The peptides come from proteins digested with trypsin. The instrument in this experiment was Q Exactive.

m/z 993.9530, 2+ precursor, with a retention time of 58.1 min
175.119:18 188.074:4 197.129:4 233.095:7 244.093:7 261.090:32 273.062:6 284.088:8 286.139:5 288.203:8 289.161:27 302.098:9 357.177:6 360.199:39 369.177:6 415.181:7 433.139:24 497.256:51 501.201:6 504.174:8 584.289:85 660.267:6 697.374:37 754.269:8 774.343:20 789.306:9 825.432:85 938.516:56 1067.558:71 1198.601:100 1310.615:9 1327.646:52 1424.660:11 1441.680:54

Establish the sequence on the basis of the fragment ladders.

At charge 2+, a precursor m/z of 993.9530 gives a neutral mass of 1985.891 Da.

y ladder as read from the C-terminus, with water plus a proton (19.018) as the base:
y1 175.119: +156.101 = R
y2 289.161: +114.042 = N
y3 360.199: +71.038 = A
y4 497.256: +137.057 = H
y5 584.289: +87.033 = S
y6 697.374: +113.085 = L/I
y7 825.432: +128.058 = Q
y8 938.516: +113.084 = L/I
y9 1067.558: +129.042 = E
y10 1198.601: +131.043 = M
y11 1327.646: +129.045 = E
y12 1441.680: +114.034 = N
Delta (MH+ - last y): 545.22 = a stretch that the mass alone does not identify

b series, N-terminal residue first, counted from a proton (1.007):
b2 261.090: +260.083 = perhaps E + M (order unknown)
b4 433.139: +172.049 = perhaps D + G (order unknown)
b6 660.267: +227.128 = perhaps A + R, or L/I + N, or Q + V (order unknown)
b7 789.306: +129.039 = E

Joining the ladders at b 433.139 and y 1441.680: 113.09 = L/I

Reading, N- to C-terminus: <260.083><172.049>LNEMELQLSHANR (unresolved stretches are given as masses). L stands for leucine or isoleucine, which have the same mass.

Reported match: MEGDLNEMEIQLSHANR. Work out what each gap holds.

260.083: ME, 260.083 by calculation
172.049: GD, 172.048 by calculation
Its calculated mass is 1985.894 Da, and the precursor gives 1985.891.

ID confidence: 99%
Ion assignments:
ion	m/z
y1	175.119
y2	289.161
y3	360.199
y4	497.256
y5	584.289
y6	697.374
y7	825.432
y8	938.516
y9	1067.558
y10	1198.601
y11	1327.646
y12	1441.680
b2	261.090
b4	433.139
b6	660.267
b7	789.306
y11-NH3	1310.615
y12-NH3	1424.660
a2	233.095
internal-NE	244.093
internal-EGD-H2O	284.088
internal-GDL	286.139
internal-EGD	302.098
internal-LNE	357.177
internal-EGDL	415.181
internal-NEME	504.174